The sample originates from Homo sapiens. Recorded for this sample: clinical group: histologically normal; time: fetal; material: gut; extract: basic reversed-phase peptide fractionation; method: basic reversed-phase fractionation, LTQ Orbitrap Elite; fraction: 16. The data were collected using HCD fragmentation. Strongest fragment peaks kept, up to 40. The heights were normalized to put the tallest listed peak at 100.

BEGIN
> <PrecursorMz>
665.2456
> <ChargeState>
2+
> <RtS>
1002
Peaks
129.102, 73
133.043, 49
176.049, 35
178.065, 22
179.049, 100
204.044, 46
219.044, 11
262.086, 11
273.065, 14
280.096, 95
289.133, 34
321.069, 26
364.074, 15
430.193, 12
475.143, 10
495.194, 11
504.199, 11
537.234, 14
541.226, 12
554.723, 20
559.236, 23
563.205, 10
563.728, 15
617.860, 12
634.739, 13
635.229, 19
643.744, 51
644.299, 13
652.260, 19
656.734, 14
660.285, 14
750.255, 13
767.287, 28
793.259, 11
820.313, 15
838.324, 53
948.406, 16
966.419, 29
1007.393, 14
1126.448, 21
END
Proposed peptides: {"(carb)-C(cam)C(cam)KADDKETC(cam)": 0.99}
Mods: carbamylation on the N-terminus, carbamidomethylation on C1, carbamidomethylation on C2 and carbamidomethylation on C10
Formula: C48H80N16O22S3
Matched intensity: 69%
Bond coverage: 8 of 9
From protein: Albumin (ALB, P02768)
Taxon: Homo sapiens
Measured neutral mass: 1328.477 Da
Ions assigned:
* 133.04 = immonium C(cam)
* 176.05 = a1
* 179.05 = y1
* 204.04 = b1
* 262.09 = y2-H2O
* 280.10 = y2
* 289.13 = int(C(cam)K)
* 364.07 = b2
* 430.19 = int(KADD)
* 475.14 = b3-NH3
* 537.23 = y4
* 554.72 = y9-H2O++
* 563.21 = b4
* 563.73 = y9++
* 635.23 = y5-NH3
* 652.26 = y5
* 656.73 = p-NH3++
* 750.26 = y6-NH3
* 767.29 = y6
* 793.26 = b6
* 820.31 = y7-H2O
* 838.32 = y7
* 948.41 = y8-H2O
* 966.42 = y8
* 1126.45 = y9